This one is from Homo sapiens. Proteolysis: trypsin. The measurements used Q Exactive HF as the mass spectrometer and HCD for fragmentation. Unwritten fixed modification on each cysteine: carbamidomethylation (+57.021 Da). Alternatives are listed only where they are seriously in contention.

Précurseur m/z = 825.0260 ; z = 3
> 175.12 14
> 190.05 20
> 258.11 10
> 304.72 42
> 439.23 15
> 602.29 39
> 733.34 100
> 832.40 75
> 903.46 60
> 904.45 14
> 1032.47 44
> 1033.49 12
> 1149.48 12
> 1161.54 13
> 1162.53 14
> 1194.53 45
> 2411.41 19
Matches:
#1 EKGNEAFNSGDYEEAVMYYTR [highly likely]
Modifications: none | Molecular formula: C107H153N27O39S | Explained intensity: 68% | Bonds covered: 9 of 20 | Protein match: Sperm-associated antigen 1 (SPAG1, Q07617) | Taxon: Homo sapiens | Observed mass: 2472.056 Da | Order taken from the database: E1-D11, Y19-T20
Assigned peaks:
> 175.12 14 y1
> 190.05 20 unknown
> 258.11 10 unknown
> 304.72 42 unknown
> 439.23 15 y3
> 602.29 39 y4
> 733.34 100 y5
> 832.40 75 y6
> 903.46 60 y7
> 904.45 14 unknown
> 1032.47 44 y8
> 1033.49 12 unknown
> 1149.48 12 b11
> 1161.54 13 y9
> 1162.53 14 unknown
> 1194.53 45 unknown
> 2411.41 19 unknown